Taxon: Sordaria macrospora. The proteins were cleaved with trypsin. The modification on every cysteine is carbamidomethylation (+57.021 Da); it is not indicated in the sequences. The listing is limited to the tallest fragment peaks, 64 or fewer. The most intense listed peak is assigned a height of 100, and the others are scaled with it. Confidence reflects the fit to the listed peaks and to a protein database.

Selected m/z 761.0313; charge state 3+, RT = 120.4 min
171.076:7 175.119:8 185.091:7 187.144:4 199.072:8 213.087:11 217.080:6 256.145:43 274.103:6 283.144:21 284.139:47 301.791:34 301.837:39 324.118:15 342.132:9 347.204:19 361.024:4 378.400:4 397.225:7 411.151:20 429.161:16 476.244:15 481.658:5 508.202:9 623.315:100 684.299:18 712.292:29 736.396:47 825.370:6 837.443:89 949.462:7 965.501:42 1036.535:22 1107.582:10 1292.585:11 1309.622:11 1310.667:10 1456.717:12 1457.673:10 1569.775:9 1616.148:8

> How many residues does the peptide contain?
20 amino acid residues.

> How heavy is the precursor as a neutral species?
(m/z − 1.00728) × 3 = 2280.072 Da.

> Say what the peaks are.
175.12 [y1] | 347.20 [y3] | 476.24 [y4] | 623.32 [y5] | 736.40 [y6] | 837.44 [y7] | 965.50 [y8] | 1036.54 [y9] | 1107.58 [y10] | 1309.62 [y12] | 1456.72 [y13] | 1569.78 [y14] | 213.09 [b2] | 342.13 [b3] | 429.16 [b4] | 712.29 [b6] | 825.37 [b7] | 324.12 [b3-H2O] | 411.15 [b4-H2O] | 508.20 [b5-H2O] | 185.09 [a2] | 684.30 [a6] | 199.07 [int(ES-H2O)] | 217.08 [int(ES)] | 256.15 [int(PW-CO)] | 274.10 [int(SDA)] | 284.14 [int(PW)] | 397.23 [int(PWL)]

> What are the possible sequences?
[-17.0265]-QTESPWLFSDAAQTIFETAR
ID confidence: 0.99
Close rivals: none

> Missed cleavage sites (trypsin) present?
No missed cleavages.